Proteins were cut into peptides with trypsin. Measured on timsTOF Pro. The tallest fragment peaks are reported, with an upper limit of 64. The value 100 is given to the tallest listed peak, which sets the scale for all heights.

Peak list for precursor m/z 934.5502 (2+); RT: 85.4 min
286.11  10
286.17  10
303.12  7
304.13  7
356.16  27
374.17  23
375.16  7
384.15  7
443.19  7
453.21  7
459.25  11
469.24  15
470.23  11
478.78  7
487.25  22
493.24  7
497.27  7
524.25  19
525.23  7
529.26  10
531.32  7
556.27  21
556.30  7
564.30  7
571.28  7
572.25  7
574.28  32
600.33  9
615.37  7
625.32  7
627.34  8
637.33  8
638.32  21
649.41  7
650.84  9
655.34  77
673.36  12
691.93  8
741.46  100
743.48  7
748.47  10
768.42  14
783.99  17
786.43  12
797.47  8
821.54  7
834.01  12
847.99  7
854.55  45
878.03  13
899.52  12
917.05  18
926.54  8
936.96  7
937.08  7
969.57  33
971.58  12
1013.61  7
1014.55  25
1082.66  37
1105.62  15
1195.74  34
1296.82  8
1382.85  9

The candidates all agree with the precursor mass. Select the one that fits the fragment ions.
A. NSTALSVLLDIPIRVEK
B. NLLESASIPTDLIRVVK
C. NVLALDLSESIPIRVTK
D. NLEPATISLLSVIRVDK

(A)

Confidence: almost certain
Assigned peaks:
ion	m/z
y6	741.46
b7-H2O	655.34
y7	854.55
y9	1082.66
y10	1195.74
y8	969.57
b6	574.28
b4-H2O	356.16
b10	1014.55
b4	374.17
b5	487.25
b6-H2O	556.27
b5-H2O	469.24
b8-H2O	768.42
b8	786.43
b9	899.52
b7	673.36
y15^2	834.01
b5-NH3	470.23
b3-NH3	286.11
internal TAL	286.17
y4	531.32